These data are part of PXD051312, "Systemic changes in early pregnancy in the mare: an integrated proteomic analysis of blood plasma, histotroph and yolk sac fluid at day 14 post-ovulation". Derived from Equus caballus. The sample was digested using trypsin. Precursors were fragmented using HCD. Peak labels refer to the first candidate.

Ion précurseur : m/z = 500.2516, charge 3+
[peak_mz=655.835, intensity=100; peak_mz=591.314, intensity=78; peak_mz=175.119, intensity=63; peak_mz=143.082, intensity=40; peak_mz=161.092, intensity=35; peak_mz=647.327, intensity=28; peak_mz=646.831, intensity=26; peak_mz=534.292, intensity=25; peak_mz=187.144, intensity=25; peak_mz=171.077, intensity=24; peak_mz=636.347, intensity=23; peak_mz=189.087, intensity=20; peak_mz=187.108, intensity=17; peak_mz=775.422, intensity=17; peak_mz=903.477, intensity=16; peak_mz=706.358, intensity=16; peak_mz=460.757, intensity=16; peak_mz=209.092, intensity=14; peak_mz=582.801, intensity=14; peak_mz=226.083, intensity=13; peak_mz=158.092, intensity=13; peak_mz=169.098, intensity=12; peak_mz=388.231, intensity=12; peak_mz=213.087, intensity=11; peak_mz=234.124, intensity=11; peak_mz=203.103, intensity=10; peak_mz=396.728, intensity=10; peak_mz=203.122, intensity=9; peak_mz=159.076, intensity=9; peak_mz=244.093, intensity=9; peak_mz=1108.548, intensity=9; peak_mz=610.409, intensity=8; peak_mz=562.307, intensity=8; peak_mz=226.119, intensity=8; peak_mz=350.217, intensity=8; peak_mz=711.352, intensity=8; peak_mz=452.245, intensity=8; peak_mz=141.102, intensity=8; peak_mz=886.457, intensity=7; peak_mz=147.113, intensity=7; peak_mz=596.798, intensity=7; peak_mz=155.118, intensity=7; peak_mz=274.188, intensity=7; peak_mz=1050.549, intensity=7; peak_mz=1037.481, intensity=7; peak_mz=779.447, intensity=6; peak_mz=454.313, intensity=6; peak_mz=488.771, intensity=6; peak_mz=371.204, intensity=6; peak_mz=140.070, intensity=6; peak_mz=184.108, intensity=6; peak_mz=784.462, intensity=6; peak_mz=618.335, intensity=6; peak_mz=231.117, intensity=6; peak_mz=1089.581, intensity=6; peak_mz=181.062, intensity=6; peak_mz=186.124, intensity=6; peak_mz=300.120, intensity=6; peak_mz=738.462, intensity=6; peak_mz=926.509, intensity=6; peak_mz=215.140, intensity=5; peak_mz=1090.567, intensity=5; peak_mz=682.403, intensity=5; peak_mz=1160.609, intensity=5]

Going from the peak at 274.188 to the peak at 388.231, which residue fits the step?
The peaks are 114.043 apart, matching asparagine (N) with residue mass 114.043.

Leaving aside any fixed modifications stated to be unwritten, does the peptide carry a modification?
No, there is none to report.

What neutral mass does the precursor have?
In daltons, 1497.733, from (m/z − 1.00728) × 3.

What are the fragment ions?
[(175.119, "y1"), (274.188, "y2"), (388.231, "y3"), (636.347, "y5"), (396.728, "y6^2"), (460.757, "y7^2"), (534.292, "y8^2"), (591.314, "y9^2"), (655.835, "y10^2"), (706.358, "y11^2"), (189.087, "b2"), (158.092, "y1-NH3"), (371.204, "y3-NH3"), (618.335, "y5-H2O"), (775.422, "y6-NH3"), (903.477, "y7-NH3"), (452.245, "y7-NH3^2"), (1050.549, "y8-NH3"), (582.801, "y9-NH3^2"), (646.831, "y10-H2O^2"), (647.327, "y10-NH3^2"), (171.077, "b2-H2O"), (300.120, "b3-H2O"), (161.092, "a2"), (226.083, "int(EN-H2O)"), (244.093, "int(EN)")]

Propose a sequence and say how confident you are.
  STENFQRTFNVR: 99%